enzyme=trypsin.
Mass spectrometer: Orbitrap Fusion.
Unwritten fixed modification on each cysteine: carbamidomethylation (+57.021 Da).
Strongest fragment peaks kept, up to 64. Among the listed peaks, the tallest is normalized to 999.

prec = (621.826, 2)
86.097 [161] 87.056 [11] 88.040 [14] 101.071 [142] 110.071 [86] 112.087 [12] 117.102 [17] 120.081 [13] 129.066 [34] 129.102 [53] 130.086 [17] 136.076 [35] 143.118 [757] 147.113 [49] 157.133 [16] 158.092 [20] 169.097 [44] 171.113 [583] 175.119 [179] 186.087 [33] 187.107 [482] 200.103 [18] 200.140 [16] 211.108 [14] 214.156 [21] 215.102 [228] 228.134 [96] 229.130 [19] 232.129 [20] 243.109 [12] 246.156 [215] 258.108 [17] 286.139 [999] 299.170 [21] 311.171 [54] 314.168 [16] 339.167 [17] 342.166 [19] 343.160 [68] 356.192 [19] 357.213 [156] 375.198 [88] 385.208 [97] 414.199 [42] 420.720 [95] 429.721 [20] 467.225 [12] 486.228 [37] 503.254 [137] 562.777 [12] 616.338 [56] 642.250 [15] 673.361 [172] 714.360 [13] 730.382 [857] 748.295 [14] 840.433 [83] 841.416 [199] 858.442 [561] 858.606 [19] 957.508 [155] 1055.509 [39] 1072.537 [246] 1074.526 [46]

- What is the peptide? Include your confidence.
  AVDVQGGIQEAR
Estimated confidence: 99%

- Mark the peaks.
  86.097 = immonium L/I, 88.040 = immonium D, 101.071 = immonium Q, 112.087 = immonium R-17, 143.118 = a2, 158.092 = y1-17, 171.113 = b2, 175.119 = y1, 186.087 = QG internal, 187.107 = VD-28 internal, 200.140 = VQ-28 internal, 215.102 = VD internal, 228.134 = VQ internal, 229.130 = y2-17, 243.109 = QGG internal, 246.156 = y2, 258.108 = QE internal, 286.139 = b3, 299.170 = GIQ internal, 314.168 = VDV internal, 343.160 = DVQ internal, 356.192 = QGGI internal, 357.213 = a4, 375.198 = y3, 385.208 = b4, 420.720 = y8-18(2+), 429.721 = y8(2+), 486.228 = y4-17, 503.254 = y4, 616.338 = y5, 673.361 = y6, 730.382 = y7, 840.433 = y8-18, 841.416 = y8-17, 858.442 = y8, 957.508 = y9, 1055.509 = y10-17, 1072.537 = y10

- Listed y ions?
  y1, y2, y3, y4, y5, y6, y7, y8, y9 and y10.

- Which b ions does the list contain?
  b2, b3 and b4.

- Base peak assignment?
  The peak at m/z 286.139 comes from b3, that is, the first 3 residues (AVD), charge 1+.